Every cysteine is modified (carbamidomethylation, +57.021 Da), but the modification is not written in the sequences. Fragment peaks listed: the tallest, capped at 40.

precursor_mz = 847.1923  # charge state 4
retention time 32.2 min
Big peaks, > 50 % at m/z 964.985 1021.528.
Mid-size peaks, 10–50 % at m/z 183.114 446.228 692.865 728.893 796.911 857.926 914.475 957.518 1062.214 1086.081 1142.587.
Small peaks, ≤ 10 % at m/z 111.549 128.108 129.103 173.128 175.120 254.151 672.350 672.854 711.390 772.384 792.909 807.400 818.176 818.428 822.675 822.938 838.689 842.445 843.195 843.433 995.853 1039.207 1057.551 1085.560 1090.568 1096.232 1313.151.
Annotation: 175.120: y1 +R; 772.384: y6; 692.865: y11++; 807.400: y13++ +ND; 857.926: y14++ +T; 914.475: y15++ +I; 964.985: y16++ +T; 1021.528: y17++ +I; 1142.587: y19++ +NK; 1062.214: y28+++; 796.911: y28++++; 672.350: b13++; 728.893: b14++ +I; 183.114: b2-H2O; 254.151: b3-H2O; 173.128: a2; 842.445: parent-H2O++++; 672.854: b13++ 13C
Sequence: VTAEDKGTGNKNKITITNDQNRLTPEEIER selected as M+1 [probable]
Modifications: none | Chemical formula: C140H238N44O53 | Cleavages seen: 10 of 29 | Protein match: Endoplasmic reticulum chaperone BiP (HSPA5, P11021) | Measured neutral mass: 3384.740 Da (M+1 peak)

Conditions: Organism of origin: Homo sapiens. The protein sample was treated with trypsin for digestion. The fragmentation method was HCD.